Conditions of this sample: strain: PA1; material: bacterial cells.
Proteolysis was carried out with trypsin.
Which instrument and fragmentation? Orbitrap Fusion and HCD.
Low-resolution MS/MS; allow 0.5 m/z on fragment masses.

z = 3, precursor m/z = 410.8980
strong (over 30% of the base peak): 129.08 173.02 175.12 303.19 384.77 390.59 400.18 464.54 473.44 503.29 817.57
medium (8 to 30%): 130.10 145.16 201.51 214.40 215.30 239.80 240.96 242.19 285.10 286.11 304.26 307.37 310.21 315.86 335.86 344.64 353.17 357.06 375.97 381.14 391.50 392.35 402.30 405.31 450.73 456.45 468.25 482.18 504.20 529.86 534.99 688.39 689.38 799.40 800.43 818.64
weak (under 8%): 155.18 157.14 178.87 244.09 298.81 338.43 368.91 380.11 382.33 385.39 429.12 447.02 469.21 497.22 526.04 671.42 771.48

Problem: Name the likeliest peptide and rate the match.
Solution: [Carbamyl]-EIKEGQTVKR (prob. 85%); else another sequence or form (prob. 15%)

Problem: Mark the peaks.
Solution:
157.14 → y1-H2O
173.02 → b1
175.12 → y1
286.11 → b2
303.19 → y2
335.86 → y6-H2O++
344.64 → y6++
402.30 → y3
464.54 → b8++ or y8-H2O++
473.44 → y8++
503.29 → y4
504.20 → y4 isotope
529.86 → y9++
671.42 → y6-NH3
688.39 → y6
689.38 → y6 isotope
799.40 → y7-H2O
800.43 → y7-NH3
817.57 → y7
818.64 → y7 isotope